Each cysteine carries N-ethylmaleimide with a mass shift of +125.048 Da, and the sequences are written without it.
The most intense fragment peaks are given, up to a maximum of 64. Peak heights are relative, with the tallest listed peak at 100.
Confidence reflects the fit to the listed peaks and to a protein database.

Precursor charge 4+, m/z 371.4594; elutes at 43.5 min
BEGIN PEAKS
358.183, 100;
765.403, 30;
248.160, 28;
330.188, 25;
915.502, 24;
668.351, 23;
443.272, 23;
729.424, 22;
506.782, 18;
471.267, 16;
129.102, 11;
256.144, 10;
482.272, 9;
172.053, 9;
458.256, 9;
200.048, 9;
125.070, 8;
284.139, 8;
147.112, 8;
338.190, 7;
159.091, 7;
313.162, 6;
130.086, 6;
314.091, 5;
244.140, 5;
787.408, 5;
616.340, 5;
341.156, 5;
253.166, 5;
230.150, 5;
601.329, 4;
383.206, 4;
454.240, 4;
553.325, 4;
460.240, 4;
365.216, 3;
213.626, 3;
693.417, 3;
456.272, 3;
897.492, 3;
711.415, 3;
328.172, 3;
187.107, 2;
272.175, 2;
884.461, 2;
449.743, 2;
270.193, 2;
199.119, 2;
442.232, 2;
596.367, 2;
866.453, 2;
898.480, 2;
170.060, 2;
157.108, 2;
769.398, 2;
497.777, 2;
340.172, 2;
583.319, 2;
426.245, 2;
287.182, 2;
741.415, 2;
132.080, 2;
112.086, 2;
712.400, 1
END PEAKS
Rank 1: RSNLPWLRPDTK (confidence 99%)
PTMs: none
Theoretical neutral mass: 1481.8103 Da
Precursor mass error: -1.2 ppm
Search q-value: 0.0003
Precursor neutral mass: 1481.808 Da
Fragment ions:
m/z 147.11: y(1)
m/z 248.16: y(2)
m/z 460.24: y(4)
m/z 616.34: y(5)
m/z 729.42: y(6)
m/z 365.22: y(6)^2
m/z 915.50: y(7)
m/z 458.26: y(7)^2
m/z 506.78: y(8)^2
m/z 338.19: y(8)^3
m/z 244.14: b(2)
m/z 358.18: b(3)
m/z 471.27: b(4)
m/z 129.10: y(1)-H2O
m/z 130.09: y(1)-NH3
m/z 230.15: y(2)-H2O
m/z 442.23: y(4)-H2O
m/z 711.42: y(6)-H2O
m/z 712.40: y(6)-NH3
m/z 897.49: y(7)-H2O
m/z 898.48: y(7)-NH3
m/z 449.74: y(7)-NH3^2
m/z 497.78: y(8)-H2O^2
m/z 340.17: b(3)-H2O
m/z 341.16: b(3)-NH3
m/z 454.24: b(4)-NH3
m/z 330.19: a(3)
m/z 443.27: a(4)
m/z 256.14: PW-CO internal
m/z 270.19: LR internal
m/z 284.14: PW internal
m/z 456.27: WLR internal
m/z 482.27: LRPD internal
m/z 553.33: PWLR internal
m/z 765.40: PWLRPD internal
m/z 112.09: imm R-NH3
m/z 159.09: imm W

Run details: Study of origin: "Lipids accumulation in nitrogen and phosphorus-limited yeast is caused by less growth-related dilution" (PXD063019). Species in the dataset: Yarrowia lipolytica and Rhodotorula toruloides. Sample details: strain: IFO0880; material: cells; method: label-free data-dependent acquisition, Orbitrap Fusion Lumos. Digest: trypsin. Fragmented by HCD.